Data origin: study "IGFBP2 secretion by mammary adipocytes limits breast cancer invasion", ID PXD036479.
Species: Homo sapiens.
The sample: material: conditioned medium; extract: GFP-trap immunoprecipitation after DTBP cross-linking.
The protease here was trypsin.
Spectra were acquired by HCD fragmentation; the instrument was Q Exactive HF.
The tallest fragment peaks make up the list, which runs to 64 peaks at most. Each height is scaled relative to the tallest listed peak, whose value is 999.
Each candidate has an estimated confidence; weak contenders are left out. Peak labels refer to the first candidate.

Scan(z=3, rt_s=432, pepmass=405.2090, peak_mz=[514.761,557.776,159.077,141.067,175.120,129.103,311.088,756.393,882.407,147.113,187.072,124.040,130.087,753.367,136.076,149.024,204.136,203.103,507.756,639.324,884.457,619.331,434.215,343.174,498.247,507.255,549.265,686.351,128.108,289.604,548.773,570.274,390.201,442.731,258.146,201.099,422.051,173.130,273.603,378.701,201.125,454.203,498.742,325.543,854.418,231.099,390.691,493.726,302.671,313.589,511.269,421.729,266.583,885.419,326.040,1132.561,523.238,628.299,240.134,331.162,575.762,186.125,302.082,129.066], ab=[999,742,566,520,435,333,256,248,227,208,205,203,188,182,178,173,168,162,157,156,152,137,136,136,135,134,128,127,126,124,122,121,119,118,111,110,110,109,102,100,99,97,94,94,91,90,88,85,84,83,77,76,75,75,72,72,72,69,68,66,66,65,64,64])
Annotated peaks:
147.113: y1+ +K
204.136: y2+ +G
619.331: y5+ +RQM
756.393: y6+ +H
378.701: y6++
884.457: y7+ +Q
442.731: y7++
507.255: y8++ +E
557.776: y9++ +T
201.125: b2+ +VT
129.103: y1-H2O+
130.087: y1-NH3+
186.125: y2-H2O+
434.215: y7-NH3++
498.247: y8-H2O++
498.742: y8-NH3++
548.773: y9-H2O++
549.265: y9-NH3++
173.130: a2+
507.756: y8++ 13C
Best hit: VTEQHRQMGK
Reliability: 99%
Modified residues: none
Formula: C49H84N18O16S
Calculated mass: 1212.6033 Da
Precursor error: +1.5 ppm
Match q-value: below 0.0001
Organism: Homo sapiens
Neutral mass: 1212.605 Da
Order taken from the database: R6-M8